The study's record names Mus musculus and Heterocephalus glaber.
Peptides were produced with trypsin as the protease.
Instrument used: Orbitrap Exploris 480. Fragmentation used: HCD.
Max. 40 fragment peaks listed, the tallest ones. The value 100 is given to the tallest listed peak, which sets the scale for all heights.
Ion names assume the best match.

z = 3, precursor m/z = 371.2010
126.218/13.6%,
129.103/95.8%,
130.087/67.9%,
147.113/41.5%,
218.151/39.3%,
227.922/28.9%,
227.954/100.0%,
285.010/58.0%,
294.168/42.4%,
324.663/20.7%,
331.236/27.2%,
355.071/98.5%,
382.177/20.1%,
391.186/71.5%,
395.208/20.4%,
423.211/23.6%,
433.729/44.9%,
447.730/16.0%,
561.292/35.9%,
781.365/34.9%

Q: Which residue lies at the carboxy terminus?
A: K = lysine.

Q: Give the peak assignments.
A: y1 = 147.113, y2 = 218.151, y3 = 331.236, y5 = 561.292, b2 = 294.168, b3 = 423.211, b6 = 781.365, b6++ = 391.186, b7++ = 447.730, y1-H2O = 129.103, y1-NH3 = 130.087, b5-H2O++ = 324.663, b6-H2O++ = 382.177, int(HEK) = 395.208

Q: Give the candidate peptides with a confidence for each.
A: RHEKDDLAK [99%]

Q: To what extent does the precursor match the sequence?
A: Error in ppm: +2.7 (calculated m/z 371.2000).

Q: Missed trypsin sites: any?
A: Missed cleavages: 2; C-terminal to R1 and K4.

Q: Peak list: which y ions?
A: y1, y2, y3 and y5.

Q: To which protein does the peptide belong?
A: Serine beta-lactamase-like protein LACTB, mitochondrial (Lactb, A0AAX6PPA3, Heterocephalus glaber), residues 262 to 270 (not unique: other genes encoding it, 1).